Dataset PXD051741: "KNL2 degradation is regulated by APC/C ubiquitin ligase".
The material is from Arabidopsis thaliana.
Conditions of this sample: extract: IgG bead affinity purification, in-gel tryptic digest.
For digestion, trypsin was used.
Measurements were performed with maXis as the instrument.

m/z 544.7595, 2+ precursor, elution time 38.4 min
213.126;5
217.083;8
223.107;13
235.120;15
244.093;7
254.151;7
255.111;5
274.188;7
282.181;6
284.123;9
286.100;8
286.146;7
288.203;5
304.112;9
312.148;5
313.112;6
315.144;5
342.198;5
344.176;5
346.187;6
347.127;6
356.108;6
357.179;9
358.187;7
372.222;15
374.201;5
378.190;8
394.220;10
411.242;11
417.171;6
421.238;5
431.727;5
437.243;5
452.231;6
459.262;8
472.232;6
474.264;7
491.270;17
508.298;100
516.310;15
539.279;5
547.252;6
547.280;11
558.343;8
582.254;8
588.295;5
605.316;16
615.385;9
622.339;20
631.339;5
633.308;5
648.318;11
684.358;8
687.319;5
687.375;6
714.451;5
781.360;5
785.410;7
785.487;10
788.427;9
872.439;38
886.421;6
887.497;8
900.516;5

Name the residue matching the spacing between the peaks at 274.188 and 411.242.
The gap equals 137.054 and corresponds to histidine (H), which has a residue mass of 137.059.

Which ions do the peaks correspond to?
{"y2+ +VR": 274.188, "y3+ +H": 411.242, "y4+ +P": 508.298, "y5+ +N": 622.339, "y6+ +Y": 785.410, "y7+ +S": 872.439, "b2+ +SE": 217.083, "b3+ +S": 304.112, "y3-NH3+": 394.220, "y4-NH3+": 491.270, "y5-NH3+": 605.316, "b3-H2O+": 286.100, "int(PH)": 235.120}

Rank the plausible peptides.
SESYNPHVR (high)